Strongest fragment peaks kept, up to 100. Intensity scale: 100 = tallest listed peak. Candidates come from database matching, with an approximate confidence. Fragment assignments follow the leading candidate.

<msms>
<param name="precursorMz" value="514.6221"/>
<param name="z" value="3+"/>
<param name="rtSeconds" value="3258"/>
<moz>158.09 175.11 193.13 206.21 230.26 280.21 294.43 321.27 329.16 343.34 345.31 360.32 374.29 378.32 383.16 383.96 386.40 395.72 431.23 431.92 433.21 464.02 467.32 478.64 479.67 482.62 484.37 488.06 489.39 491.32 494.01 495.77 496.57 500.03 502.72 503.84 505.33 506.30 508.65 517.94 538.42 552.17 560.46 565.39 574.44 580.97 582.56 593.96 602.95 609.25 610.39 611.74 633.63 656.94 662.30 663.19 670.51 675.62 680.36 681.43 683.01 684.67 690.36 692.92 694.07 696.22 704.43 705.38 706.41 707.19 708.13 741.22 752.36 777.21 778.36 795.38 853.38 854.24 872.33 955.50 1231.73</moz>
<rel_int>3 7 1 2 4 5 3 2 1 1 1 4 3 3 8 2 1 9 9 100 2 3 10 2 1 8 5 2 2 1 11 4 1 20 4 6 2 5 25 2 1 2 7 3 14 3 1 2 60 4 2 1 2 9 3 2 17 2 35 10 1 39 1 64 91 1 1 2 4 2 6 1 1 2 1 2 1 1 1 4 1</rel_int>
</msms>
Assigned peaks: y1 = 175.11; y5 = 609.25; y6 = 680.36; y8 = 955.50; b1^2 = 294.43; b2^2 = 374.29; b3^2 = 431.92; b4^2 = 467.32; b6^2 = 574.44; b7^2 = 602.95; b8^2 = 684.67; y1-NH3 = 158.09; y6-H2O = 662.30; b6-H2O^2 = 565.39; b7-H2O^2 = 593.96; y5 13C = 610.39; y6-H2O 13C = 663.19; y6 13C = 681.43
Top hit: (tmt)-K(tmt)C(cam)DATLGYR
Estimated confidence: 0.99
Modifications: a TMT 6/10/11-plex tag on the N-terminus, a TMT 6/10/11-plex tag on K1 and carbamidomethylation on C2
Chemical formula: C61[13C]8H114N16[15N]2O19S
Monoisotopic mass: 1540.8437 Da
Mass error: +0.5 ppm
Matched intensity: 44%
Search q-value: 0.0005
Source protein: Ubiquitin carboxyl-terminal hydrolase 47 (PAPYR_2406, A0ABQ8UQC4)
Residues: 601-609
Protein's organism: Paratrimastix pyriformis

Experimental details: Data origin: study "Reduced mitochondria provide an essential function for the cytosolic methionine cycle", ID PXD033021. Species: Paratrimastix pyriformis. Recorded for this sample: material: cells; tmt channels: differential centrifugation subcellular fractions (LOPIT). The peptides come from proteins digested with trypsin. Spectra from Orbitrap Fusion, fragmentation method CID. Expect fragment mass errors of up to 0.5 m/z.